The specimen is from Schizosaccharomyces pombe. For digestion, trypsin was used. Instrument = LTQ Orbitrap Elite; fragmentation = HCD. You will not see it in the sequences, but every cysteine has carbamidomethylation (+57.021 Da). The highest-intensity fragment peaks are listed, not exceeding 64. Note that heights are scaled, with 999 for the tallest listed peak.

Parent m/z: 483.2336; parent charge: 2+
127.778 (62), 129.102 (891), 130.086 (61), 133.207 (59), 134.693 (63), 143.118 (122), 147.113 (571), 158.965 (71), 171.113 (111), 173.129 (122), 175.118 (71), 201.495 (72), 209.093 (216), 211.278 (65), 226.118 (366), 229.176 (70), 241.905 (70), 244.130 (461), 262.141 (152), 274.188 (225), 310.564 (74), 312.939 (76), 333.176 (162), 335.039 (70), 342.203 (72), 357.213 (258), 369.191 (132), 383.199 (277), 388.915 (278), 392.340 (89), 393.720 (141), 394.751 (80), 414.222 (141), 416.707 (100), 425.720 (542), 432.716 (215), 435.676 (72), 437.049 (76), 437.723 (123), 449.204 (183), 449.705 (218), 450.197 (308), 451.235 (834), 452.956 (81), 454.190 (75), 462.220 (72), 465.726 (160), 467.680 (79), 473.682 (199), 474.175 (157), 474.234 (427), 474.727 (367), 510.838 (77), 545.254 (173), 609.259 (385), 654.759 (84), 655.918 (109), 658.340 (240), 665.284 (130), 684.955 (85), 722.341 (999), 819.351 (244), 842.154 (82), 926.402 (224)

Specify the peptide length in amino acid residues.
Number of residues: 8.

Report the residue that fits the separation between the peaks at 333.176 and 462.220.
With a residue mass of 129.043, glutamate (E) matches the gap of 129.044.

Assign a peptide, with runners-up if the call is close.
DKIM(ox)EADK, near certain, 99%

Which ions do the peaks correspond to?
| m/z | ion |
|---|---|
| 147.113 | y1 +K |
| 262.141 | y2 +D |
| 333.176 | y3 +A |
| 462.220 | y4 +E |
| 609.259 | y5 +M(ox) |
| 722.341 | y6 +I |
| 425.720 | y7 2+ +K |
| 244.130 | b2 +DK |
| 357.213 | b3 +I |
| 819.351 | b7 |
| 129.102 | y1-H2O |
| 130.086 | y1-NH3 |
| 545.254 | y5-CH4SO |
| 658.340 | y6-CH4SO |
| 393.720 | y7-CH4SO 2+ |
| 226.118 | b2-H2O |
| 451.235 | precursor-CH4SO 2+ |
| 474.234 | precursor-H2O 2+ |
| 474.727 | precursor-NH3 2+ |

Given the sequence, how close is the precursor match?
Calc. m/z 483.2341, error -0.9 ppm.

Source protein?
Pre-mRNA-splicing factor ATP-dependent RNA helicase-like protein cdc28 (cdc28, Q10752), residues 878 to 885.